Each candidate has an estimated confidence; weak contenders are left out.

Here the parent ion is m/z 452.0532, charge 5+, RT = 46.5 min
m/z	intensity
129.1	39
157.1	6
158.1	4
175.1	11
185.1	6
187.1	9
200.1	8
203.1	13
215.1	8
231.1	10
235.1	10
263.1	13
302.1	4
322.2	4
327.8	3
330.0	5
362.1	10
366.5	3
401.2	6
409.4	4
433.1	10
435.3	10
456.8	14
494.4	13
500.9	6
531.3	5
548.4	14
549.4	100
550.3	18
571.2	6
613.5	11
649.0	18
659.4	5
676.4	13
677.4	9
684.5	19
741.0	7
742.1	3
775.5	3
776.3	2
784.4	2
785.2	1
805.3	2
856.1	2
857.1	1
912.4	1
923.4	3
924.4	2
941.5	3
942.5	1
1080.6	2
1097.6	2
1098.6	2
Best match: MMVAITELAAKPAKFPRPER
Confidence: 0.99
Other possibilities: n/a
Calculated mass: 2255.2282 Da
Matched intensity: 54%
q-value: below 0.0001
Protein match: TRPM8 channel-associated factor homolog (LOC108711268, A0A1L8GZZ1)
Location: 678-697
Neutral mass: 2255.230 Da
Order not fixed by the main ion series: T6-E7, A13-F15, P16-E19
Labelled peaks:
175.1 → y1
327.8 → y5++
500.9 → y8++
1097.6 → y9
549.4 → y9++
613.5 → y10++
409.4 → y10+++
649.0 → y11++
684.5 → y12++
456.8 → y12+++
741.0 → y13++
494.4 → y13+++
856.1 → y15++
263.1 → b2
362.1 → b3
433.1 → b4
157.1 → y1-H2O
784.4 → y6-NH3
235.1 → a2
785.2 → y6-NH3 isotope
1098.6 → y9 isotope

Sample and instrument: The origin of the sample is Xenopus laevis. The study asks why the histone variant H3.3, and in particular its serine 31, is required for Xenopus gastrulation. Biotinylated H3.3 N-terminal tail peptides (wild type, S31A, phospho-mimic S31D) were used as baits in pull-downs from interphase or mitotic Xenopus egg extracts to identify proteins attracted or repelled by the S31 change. The proteins were cleaved with trypsin. The instrument in this experiment was Orbitrap Fusion; ions were fragmented by HCD. MS2 resolution: low (0.5 m/z tolerance).